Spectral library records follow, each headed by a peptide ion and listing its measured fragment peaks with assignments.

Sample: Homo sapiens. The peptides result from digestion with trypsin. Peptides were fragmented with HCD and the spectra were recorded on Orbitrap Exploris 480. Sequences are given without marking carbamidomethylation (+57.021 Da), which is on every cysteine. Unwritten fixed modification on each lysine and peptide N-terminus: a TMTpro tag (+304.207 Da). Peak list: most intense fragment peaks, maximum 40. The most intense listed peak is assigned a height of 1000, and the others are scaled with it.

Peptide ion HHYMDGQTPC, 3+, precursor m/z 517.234
110.071: 788 = imm H, 112.051: 383, 112.087: 103, 114.091: 94, 116.071: 63
136.062: 551, 136.076: 219 = imm Y, 152.057: 218, 158.093: 101, 162.022: 64
175.119: 837, 179.049: 627 = y1, 230.170: 166, 273.120: 69, 274.188: 67
276.101: 897 = y2, 276.172: 143, 290.170: 525 = b2^2, 305.214: 122 = cleaved tag, 312.049: 131
357.704: 220, 371.701: 250 = b3^2, 414.278: 168 = a1, 442.273: 567 = b1, 490.295: 72
494.736: 149 = b5^2, 514.299: 60, 520.306: 152, 523.245: 98 = b6^2, 531.759: 154
561.331: 110, 579.333: 230 = b2, 632.368: 115, 805.430: 71, 860.449: 76
861.451: 147, 876.472: 208, 877.468: 705, 878.475: 1000, 907.474: 65
Estimated confidence: very strong